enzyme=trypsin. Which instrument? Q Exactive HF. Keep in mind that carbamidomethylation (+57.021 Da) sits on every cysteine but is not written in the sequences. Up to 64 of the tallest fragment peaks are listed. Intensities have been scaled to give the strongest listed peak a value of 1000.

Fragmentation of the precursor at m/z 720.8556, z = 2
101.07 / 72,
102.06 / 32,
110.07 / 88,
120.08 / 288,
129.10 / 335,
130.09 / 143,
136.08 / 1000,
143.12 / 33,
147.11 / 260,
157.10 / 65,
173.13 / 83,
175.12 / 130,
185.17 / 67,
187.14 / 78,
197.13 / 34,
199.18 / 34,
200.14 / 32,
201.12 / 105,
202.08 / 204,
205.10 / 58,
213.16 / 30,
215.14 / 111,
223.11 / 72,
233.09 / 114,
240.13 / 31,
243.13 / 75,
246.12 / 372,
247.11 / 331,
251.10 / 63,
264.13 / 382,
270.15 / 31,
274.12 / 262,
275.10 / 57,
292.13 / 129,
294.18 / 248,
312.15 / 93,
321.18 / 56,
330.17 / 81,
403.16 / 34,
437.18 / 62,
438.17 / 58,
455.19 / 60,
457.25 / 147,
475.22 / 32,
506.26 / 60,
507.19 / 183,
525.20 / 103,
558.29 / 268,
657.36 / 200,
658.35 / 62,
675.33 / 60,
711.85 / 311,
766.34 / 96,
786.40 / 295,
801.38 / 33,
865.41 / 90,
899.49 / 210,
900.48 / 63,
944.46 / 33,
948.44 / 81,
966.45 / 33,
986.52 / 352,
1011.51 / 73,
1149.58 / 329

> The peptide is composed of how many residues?
Residue count: 11.

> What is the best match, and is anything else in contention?
QYYSLEVTYFK
Conf.: 0.99
Runners-up: n/a

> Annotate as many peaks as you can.
a1 (101.07) | imm E (102.06) | imm F (120.08) | y1-H2O (129.10) | y1-NH3 (130.09) | imm Y (136.08) | y1 (147.11) | internal-SL-CO (173.13) | internal-SL (201.12) | internal-LE-CO (215.14) | internal-YS-CO (223.11) | internal-YS-H2O (233.09) | internal-LE (243.13) | internal-YS (251.10) | a2 (264.13) | b2-H2O (274.12) | b2-NH3 (275.10) | b2 (292.13) | y2 (294.18) | internal-SLE-H2O (312.15) | internal-SLE (330.17) | b3-H2O (437.18) | b3-NH3 (438.17) | b3 (455.19) | y3 (457.25) | b4-NH3 (525.20) | y4 (558.29) | y5 (657.36) | precursor-H2O^2+ (711.85) | b6-H2O (766.34) | y6 (786.40) | b7-H2O (865.41) | y7 (899.49) | b8-H2O (966.45) | y8 (986.52) | y9 (1149.58)

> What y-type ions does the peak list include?
y1, y2, y3, y4, y5, y6, y7, y8 and y9.

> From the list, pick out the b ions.
b2 and b3.

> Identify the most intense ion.
Assignment for m/z 136.08: imm Y, i.e. the immonium ion of tyrosine.